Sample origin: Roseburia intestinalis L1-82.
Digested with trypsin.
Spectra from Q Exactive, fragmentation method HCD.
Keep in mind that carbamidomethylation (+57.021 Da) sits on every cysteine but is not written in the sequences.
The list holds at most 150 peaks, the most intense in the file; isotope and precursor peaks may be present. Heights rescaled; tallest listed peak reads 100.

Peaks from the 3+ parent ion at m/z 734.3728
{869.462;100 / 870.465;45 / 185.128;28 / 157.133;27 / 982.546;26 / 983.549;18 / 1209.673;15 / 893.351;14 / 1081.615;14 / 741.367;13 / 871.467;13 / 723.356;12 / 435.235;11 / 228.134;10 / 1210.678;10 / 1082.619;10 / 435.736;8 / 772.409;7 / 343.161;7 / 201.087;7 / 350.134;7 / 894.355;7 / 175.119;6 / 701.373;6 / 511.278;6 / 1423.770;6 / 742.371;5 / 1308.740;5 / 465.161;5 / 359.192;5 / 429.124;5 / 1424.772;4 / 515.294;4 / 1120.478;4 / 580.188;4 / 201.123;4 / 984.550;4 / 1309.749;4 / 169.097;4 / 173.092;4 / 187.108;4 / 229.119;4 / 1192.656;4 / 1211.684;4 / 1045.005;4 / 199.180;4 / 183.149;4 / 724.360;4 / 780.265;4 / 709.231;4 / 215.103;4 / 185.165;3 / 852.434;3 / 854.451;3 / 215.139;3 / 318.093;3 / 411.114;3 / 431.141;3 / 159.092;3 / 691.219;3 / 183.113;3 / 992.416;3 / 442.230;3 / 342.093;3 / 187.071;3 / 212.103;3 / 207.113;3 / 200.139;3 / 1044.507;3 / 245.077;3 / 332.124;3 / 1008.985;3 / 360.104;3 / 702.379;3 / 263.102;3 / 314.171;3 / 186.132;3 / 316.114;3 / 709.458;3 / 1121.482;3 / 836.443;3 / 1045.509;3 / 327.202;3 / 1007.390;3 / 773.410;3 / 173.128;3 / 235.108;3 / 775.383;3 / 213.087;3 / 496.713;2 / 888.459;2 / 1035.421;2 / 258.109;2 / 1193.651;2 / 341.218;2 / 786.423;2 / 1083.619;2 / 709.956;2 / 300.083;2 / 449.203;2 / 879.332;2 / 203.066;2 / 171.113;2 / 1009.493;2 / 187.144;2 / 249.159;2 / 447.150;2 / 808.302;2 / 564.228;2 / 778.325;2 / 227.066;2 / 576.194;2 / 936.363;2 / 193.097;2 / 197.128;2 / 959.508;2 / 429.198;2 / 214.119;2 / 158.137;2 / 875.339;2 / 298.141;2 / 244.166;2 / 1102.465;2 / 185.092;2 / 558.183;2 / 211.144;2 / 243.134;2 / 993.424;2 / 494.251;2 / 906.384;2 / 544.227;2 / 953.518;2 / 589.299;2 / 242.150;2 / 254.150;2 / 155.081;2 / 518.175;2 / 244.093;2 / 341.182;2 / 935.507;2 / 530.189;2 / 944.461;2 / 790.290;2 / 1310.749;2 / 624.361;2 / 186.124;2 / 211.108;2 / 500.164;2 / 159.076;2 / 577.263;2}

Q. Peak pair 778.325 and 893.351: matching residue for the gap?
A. gap=115.026; residue=aspartate (D); residue mass=115.027

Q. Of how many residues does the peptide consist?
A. Residue count: 19.

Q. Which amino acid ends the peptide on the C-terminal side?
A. The residue is lysine (K).

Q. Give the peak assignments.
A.
- 359.192: y3 +PDK
- 515.294: y4 +R
- 701.373: y5 +W
- 772.409: y6 +A
- 869.462: y7 +P
- 435.235: y7 2+
- 982.546: y8 +L
- 1081.615: y9 +V
- 1209.673: y10 +Q
- 1308.740: y11 +V
- 1423.770: y12 +D
- 944.461: y16 2+
- 1008.985: y17 2+ +E
- 1044.507: y18 2+ +A
- 185.128: b2 +IA
- 314.171: b3 +E
- 429.198: b4 +D
- 544.227: b5 +D
- 778.325: b7 +SF
- 893.351: b8 +D
- 992.416: b9 +V
- 1120.478: b10 +Q
- 341.182: y3-H2O
- 852.434: y7-NH3
- 1192.656: y10-NH3
- 875.339: b8-H2O
- 1102.465: b10-H2O
- 157.133: a2
- 169.097: PA internal
- 173.092: AE-CO internal
- 183.149: LP-CO internal
- 185.092: PD-CO internal
- 187.108: DV-CO internal
- 200.139: VQ-CO internal
- 201.087: AE internal
- 203.066: DS internal
- 207.113: SF-CO internal
- 211.144: LP internal
- 213.087: PD internal
- 215.103: DV internal
- 227.066: ED-H2O internal
- 228.134: VQ internal
- 235.108: SF internal
- 245.077: ED internal
- 263.102: FD internal
- 300.083: DDS-H2O internal
- 316.114: AED internal
- 318.093: DDS internal
- 327.202: VQV internal
- 332.124: DSF-H2O internal
- 341.218: QVL internal
- 342.093: EDD-H2O internal
- 343.161: DVQ internal
- 350.134: DSF internal
- 360.104: EDD internal
- 431.141: AEDD internal
- 442.230: DVQV internal
- 449.203: SFDV internal
- 465.161: DDSF internal
- 511.278: PAWR internal
- 723.356: PAWRPD internal
- 159.092: imm. W
- 158.137: a2 M+1
- 186.132: b2 M+1
- 435.736: y7 2+ M+1
- 702.379: y5 M+1
- 724.360: PAWRPD internal M+1
- 773.410: y6 M+1
- 870.465: y7 M+1
- 871.467: y7 M+2
- 894.355: b8 M+1
- 983.549: y8 M+1
- 984.550: y8 M+2
- 993.424: b9 M+1
- 1009.493: y17 2+ M+1
- 1045.005: y18 2+ M+1
- 1045.509: y18 2+ M+2
- 1082.619: y9 M+1
- 1083.619: y9 M+2
- 1121.482: b10 M+1
- 1193.651: y10-NH3 M+1
- 1210.678: y10 M+1
- 1211.684: y10 M+2
- 1309.749: y11 M+1
- 1310.749: y11 M+2
- 1424.772: y12 M+1

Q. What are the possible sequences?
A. IAEDDSFDVQVLPAWRPDK (confidence 99%)

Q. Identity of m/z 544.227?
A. m/z 544.227 corresponds to b5, i.e. the first 5 residues (IAEDD), charge 1+.

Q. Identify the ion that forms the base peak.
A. The identity of the m/z 869.462 peak is y7: the last 7 residues (PAWRPDK), charge 1+.